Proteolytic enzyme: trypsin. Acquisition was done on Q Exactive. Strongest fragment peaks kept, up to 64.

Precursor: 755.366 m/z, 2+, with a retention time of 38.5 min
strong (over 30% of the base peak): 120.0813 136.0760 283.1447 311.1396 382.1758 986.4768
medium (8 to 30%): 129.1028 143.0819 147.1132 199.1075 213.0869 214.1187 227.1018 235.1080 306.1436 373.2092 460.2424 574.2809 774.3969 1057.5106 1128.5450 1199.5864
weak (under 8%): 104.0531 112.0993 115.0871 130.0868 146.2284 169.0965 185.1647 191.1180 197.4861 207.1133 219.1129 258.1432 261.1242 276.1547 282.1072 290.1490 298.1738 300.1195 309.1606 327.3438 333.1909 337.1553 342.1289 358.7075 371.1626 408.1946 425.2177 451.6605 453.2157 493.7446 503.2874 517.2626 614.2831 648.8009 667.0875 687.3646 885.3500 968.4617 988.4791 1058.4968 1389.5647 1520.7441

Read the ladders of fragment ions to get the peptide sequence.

Precursor (2+) at m/z 755.366: neutral mass 1508.717 Da.

y ions, from the C-terminus, starting at water plus a proton (19.018):
y1 147.1132: +128.0954 = K
y2 276.1547: +129.0415 = E
y3 373.2092: +97.0545 = P
y4 460.2424: +87.0332 = S
y5 517.2626: +57.0202 = G
y6 574.2809: +57.0183 = G
y7 687.3646: +113.0837 = L/I
y8 774.3969: +87.0323 = S
y10 986.4768: +212.0799 = a mass that would fit D + P
y11 1057.5106: +71.0338 = A
y12 1128.5450: +71.0344 = A
y13 1199.5864: +71.0414 = A
Taking the last y ion from MH+ leaves 310.14 = a mass that would fit F + Y

Stepping through the b ions from the N-terminus, beginning from a proton (1.007):
b2 311.1396: +310.1323 = a mass that would fit F + Y
b3 382.1758: +71.0362 = A
b4 453.2157: +71.0399 = A

Combined: [310.1323]AAA[212.0799]SLGGSPEK. These steps give only the mass of each gap. L stands for leucine or isoleucine, which have the same mass.

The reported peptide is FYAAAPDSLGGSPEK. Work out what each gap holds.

- FY: calculated 310.132, observed 310.1323
- PD: calculated 212.080, observed 212.0799
Its calculated mass is 1508.715 Da, and the precursor gives 1508.717.

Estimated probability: 99%
Peak identities: internal AA-CO = 115.0871; Imm-F = 120.0813; y1-H2O = 129.1028; y1-NH3 = 130.0868; Imm-Y = 136.0760; internal AA = 143.0819; y1 = 147.1132; internal AP = 169.0965; internal PE-CO = 199.1075; internal YA-CO = 207.1133; internal PD = 213.0869; internal AAA = 214.1187; internal PE = 227.1018; internal YA = 235.1080; y2-H2O = 258.1432; y2 = 276.1547; internal PDS-H2O = 282.1072; a2 = 283.1447; internal PDS = 300.1195; internal YAA = 306.1436; b2 = 311.1396; y3 = 373.2092; b3 = 382.1758; a4 = 425.2177; b4 = 453.2157; y4 = 460.2424; y10^2 = 493.7446; y5 = 517.2626; y6 = 574.2809; y7 = 687.3646; y8 = 774.3969; y10-H2O = 968.4617; y10 = 986.4768; y11 = 1057.5106; y12 = 1128.5450; y13 = 1199.5864